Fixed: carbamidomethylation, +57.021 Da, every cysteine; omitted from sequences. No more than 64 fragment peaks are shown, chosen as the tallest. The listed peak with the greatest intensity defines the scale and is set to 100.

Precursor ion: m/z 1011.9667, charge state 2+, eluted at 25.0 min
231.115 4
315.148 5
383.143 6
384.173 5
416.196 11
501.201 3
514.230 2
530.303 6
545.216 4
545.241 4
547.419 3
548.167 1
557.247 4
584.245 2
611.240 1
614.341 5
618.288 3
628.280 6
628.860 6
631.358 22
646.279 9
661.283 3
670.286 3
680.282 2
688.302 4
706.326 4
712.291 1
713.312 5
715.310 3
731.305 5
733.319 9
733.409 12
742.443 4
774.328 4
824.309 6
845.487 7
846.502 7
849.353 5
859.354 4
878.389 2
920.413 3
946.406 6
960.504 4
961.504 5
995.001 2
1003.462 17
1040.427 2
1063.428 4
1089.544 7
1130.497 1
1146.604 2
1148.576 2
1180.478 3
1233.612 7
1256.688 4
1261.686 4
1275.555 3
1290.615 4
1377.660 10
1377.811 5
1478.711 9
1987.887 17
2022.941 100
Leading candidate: WQTETSGSGEDLTTNQLR, high
PTMs: none
Chemical formula: C83H131N25O34
Monoisotopic mass: 2021.9290 Da
Matched intensity: 60%
Backbone bonds with an ion: 11 of 17
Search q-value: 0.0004
From protein: Uncharacterized protein (CHLRE_12g515700v5, A0A2K3D3S9)
Species: Chlamydomonas reinhardtii
Matched peaks: 530.303 is y4 | 631.358 is y5 | 845.487 is y7 | 960.504 is y8 | 1089.544 is y9 | 1233.612 is y11 | 1290.615 is y12 | 1377.660 is y13 | 1478.711 is y14 | 315.148 is b2 | 416.196 is b3 | 545.241 is b4 | 646.279 is b5 | 733.319 is b6 | 1063.428 is b10 | 628.280 is b5-H2O | 715.310 is b6-H2O | 859.354 is b8-H2O | 618.288 is a5 | 1003.462 is parent-NH3 2+ | 2022.941 is parent | 961.504 is y8 iso1

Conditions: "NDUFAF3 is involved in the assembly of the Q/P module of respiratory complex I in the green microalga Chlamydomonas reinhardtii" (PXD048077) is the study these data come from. The sample was sourced from Chlamydomonas reinhardtii. Sample details: material: purified mitochondria; extract: immunoprecipitation eluate. The protease here was trypsin. Spectra were acquired on Q Exactive.